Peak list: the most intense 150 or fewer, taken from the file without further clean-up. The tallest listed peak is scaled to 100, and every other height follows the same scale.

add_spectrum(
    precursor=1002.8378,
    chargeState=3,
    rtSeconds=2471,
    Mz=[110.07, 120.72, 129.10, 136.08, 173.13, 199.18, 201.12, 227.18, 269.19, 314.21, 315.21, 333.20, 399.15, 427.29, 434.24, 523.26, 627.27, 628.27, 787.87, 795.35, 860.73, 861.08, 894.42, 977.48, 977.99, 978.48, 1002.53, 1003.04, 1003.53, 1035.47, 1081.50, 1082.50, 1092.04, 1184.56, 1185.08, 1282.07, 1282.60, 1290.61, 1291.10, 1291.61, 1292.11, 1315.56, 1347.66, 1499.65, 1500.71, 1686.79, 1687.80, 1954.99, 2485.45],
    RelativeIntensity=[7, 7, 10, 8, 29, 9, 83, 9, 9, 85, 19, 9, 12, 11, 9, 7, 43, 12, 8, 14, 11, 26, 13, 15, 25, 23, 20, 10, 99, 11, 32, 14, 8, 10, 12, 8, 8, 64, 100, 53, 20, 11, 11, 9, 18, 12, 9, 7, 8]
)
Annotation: 333.20 = y2, 434.24 = y3, 1081.50 = y8, 1500.71 = y12, 1686.79 = y13, 977.48 = y16 2+, 1184.56 = y20 2+, 1290.61 = y22 2+, 201.12 = b2, 314.21 = b3, 427.29 = b4, 129.10 = y1-H2O, 173.13 = a2, 199.18 = internal-II-CO, 227.18 = internal-II, 399.15 = internal-PDGE, 627.27 = internal-PDGEID, 136.08 = imm Y, 315.21 = b3 isotope, 628.27 = internal-PDGEID isotope, 1082.50 = y8 isotope, 1291.10 = y22 2+ isotope, 1291.61 = y22 2+ 2nd isotope, 1292.11 = y22 2+ 3rd isotope, 1687.80 = y13 isotope
Best match: TVIIPDGEIDPAVWGKAYPEEYETWK
Reliability: probable
Runners-up: none
Chemical formula: C141H204N30O43
Monoisotopic mass: 3005.4699 Da
Error: +7.2 ppm
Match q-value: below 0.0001
Neutral mass: 3005.492 Da
Order not fixed by the main ion series: T1-V2, P5-D6, G7-D10, P11-V13, G15-Y18, P19-E23, W25-K26

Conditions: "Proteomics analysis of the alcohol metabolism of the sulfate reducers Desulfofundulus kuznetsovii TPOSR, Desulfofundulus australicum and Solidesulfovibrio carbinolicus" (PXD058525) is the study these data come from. Sample details: material: cells; genotype: wild type; treatment: electron donor: methanol; dose: 20 mM; medium: sulfate basal medium with cobalt and vitamin B12; time: mid-exponential phase. enzyme=trypsin. MS instrument: Orbitrap Exploris 480 | fragmentation: HCD.